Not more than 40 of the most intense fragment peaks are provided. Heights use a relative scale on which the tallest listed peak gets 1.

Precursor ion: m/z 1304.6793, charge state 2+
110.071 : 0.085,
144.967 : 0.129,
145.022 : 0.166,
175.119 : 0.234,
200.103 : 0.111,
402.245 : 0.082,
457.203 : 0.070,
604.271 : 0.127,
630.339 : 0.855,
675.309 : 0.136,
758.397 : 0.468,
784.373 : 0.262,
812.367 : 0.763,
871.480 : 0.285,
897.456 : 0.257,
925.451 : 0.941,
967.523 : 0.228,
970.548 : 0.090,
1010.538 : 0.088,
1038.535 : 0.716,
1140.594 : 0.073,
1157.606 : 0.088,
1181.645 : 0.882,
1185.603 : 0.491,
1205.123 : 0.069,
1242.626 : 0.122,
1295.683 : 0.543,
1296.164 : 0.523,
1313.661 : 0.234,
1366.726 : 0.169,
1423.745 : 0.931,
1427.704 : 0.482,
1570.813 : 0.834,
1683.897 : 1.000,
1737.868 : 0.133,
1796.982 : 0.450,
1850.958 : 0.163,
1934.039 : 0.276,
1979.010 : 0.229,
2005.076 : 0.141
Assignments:
175.12 y1
402.25 y3
630.34 y5
758.40 y6
871.48 y7
970.55 y8
1181.65 y10
1295.68 y11
1366.73 y12
1423.75 y13
1570.81 y14
1683.90 y15
1796.98 y16
1934.04 y17
967.52 y17²⁺
2005.08 y18
1140.59 y20²⁺
1205.12 y21²⁺
200.10 b2
457.20 b4
604.27 b5
675.31 b6
812.37 b7
925.45 b8
1038.54 b9
1185.60 b10
1242.63 b11
1313.66 b12
1427.70 b13
1737.87 b16
1850.96 b17
1979.01 b18
784.37 a7
897.46 a8
1010.54 a9
1157.61 a10
1296.16 precursor-NH3²⁺
110.07 imm(H)
Possible peptides:
- AQEQFAHLLFGANPNVIQPMNIR, probability 99%
Modified residues: none | Chemical formula: C117H182N34O32S | Calculated monoisotopic mass: 2607.3380 Da | Mass error: +2.3 ppm | Share of listed intensity explained: 98% | Bond coverage: 18 of 22 | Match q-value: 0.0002 | Precursor neutral mass: 2607.344 Da

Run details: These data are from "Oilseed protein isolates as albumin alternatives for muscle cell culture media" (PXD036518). Recorded for this sample: organism: Brassica napus; material: rapeseed protein isolate; extract: alkaline extraction, acid precipitation, soluble at pH 7.2, ultrafiltration 3 kDa. The digesting enzyme was trypsin. For these measurements the instrument was Orbitrap Exploris 480 and fragmentation was done by HCD.